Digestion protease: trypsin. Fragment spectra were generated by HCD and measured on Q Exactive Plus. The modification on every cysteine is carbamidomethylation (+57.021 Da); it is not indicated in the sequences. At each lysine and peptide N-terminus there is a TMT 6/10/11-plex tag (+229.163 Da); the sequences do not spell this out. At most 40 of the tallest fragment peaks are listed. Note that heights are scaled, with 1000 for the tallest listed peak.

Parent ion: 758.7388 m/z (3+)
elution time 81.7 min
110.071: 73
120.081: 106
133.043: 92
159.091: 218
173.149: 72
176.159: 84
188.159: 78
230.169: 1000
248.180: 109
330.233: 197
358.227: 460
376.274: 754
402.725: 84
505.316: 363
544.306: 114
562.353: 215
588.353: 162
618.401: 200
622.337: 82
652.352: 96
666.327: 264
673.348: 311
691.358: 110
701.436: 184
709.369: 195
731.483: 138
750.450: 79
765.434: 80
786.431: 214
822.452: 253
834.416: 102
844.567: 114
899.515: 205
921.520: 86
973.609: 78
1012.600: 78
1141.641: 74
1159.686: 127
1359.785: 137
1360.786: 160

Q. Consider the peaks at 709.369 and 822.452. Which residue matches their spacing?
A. Subtraction gives 113.083, which matches the residue mass of leucine or isoleucine (L/I) (113.084).

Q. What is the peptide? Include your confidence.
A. SGTFSLVDTCLVLM(ox)EK, almost certain, 99%

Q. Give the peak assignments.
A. 230.169: intact tag; 376.274: y_1+; 505.316: y_2+; 822.452: b_6+; 709.369: b_5+; 701.436: y_4-CH4SO+; 588.353: y_3-CH4SO+; 691.358: b_5-H2O+; 120.081: imm. F; 652.352: y_3+; 133.043: imm. C(cam); 921.520: b_7+; 622.337: b_4+; 765.434: y_4+

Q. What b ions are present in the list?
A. b4, b5, b6 and b7.